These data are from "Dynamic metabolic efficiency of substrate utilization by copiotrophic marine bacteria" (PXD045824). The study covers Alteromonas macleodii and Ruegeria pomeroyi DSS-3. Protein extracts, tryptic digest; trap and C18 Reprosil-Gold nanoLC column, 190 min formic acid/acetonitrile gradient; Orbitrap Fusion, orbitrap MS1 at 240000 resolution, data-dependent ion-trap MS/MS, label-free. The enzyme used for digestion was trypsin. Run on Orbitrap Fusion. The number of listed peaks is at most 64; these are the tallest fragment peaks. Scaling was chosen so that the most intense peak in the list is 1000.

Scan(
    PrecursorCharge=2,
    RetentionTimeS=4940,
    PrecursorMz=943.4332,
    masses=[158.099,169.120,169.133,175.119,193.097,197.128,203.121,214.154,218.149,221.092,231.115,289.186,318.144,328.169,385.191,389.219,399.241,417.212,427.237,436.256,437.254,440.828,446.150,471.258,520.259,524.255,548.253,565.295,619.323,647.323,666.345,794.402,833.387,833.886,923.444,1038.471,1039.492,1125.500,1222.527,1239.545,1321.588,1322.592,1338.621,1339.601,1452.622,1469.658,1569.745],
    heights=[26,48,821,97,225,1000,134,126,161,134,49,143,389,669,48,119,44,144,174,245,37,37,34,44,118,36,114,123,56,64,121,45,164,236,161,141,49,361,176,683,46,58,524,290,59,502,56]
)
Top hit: GYPVMVNSDEQTEFAAK
Posterior probability: 99%
Modifications: none
Calculated monoisotopic mass: 1884.8564 Da
Mass error: -2.4 ppm
Intensity explained: 89%
Backbone bonds with an ion: 14 of 16
Source protein: Amidohydrolase family protein (SPO2808, Q5LPP0)
Position in protein: 298-314
Taxon: Ruegeria pomeroyi
Fragment ions: {"218.149": "y2", "289.186": "y3", "436.256": "y4", "565.295": "y5", "666.345": "y6", "794.402": "y7", "923.444": "y8", "1038.471": "y9", "1125.500": "y10", "1239.545": "y11", "1338.621": "y12", "1469.658": "y13", "833.387": "y15^2", "221.092": "b2", "318.144": "b3", "417.212": "b4", "548.253": "b5", "647.323": "b6", "1222.527": "y11-17", "1452.622": "y13-17", "193.097": "a2", "389.219": "a4", "520.259": "a5", "619.323": "a6", "169.133": "internal-PV-28", "197.128": "internal-PV", "203.121": "internal-VM-28", "231.115": "internal-VM", "328.169": "internal-PVM", "427.237": "internal-PVMV", "446.150": "internal-NSDE", "833.886": "y15^2 M+1"}